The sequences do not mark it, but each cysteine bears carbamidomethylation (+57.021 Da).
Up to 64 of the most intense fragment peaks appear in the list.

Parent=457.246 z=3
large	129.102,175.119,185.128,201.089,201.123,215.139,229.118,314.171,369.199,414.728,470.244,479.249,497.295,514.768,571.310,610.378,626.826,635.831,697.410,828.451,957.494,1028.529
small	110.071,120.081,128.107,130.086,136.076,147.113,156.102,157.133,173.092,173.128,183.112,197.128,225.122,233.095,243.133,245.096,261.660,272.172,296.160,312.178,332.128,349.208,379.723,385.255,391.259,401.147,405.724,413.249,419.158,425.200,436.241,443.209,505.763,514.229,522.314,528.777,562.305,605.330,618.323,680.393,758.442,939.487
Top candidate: VEIAEMSLKGHR (confidence 99%)
Molecular formula: C58H100N18O18S | Monoisotopic mass: 1368.7184 Da | Backbone bonds with an ion: 11 of 11 | Measured neutral mass: 1368.716 Da | Residues whose order the peaks leave open: none
Peaks accounted for: y1 at 175.119, y2 at 312.178, y3 at 369.199, y4 at 497.295, y5 at 610.378, y6 at 697.410, y6++ at 349.208, y7 at 828.451, y7++ at 414.728, y8 at 957.494, y8++ at 479.249, y9 at 1028.529, y9++ at 514.768, y10++ at 571.310, y11++ at 635.831, b2 at 229.118, y7-H2O++ at 405.724, y8-H2O at 939.487, y8-H2O++ at 470.244, y9-H2O++ at 505.763, y10-H2O++ at 562.305, y11-H2O++ at 626.826, a2 at 201.123, IA-CO internal at 157.133, AE-CO internal at 173.092, IA internal at 185.128, AE internal at 201.089, EI-CO internal at 215.139, EI-H2O internal at 225.122, EI internal at 243.133, EIA-H2O internal at 296.160, EIA internal at 314.171, AEM internal at 332.128, AEMS internal at 419.158, immonium H at 110.071

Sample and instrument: Sample conditions: run type: standard. Dissociation method: HCD. The sample consists of synthetic peptides.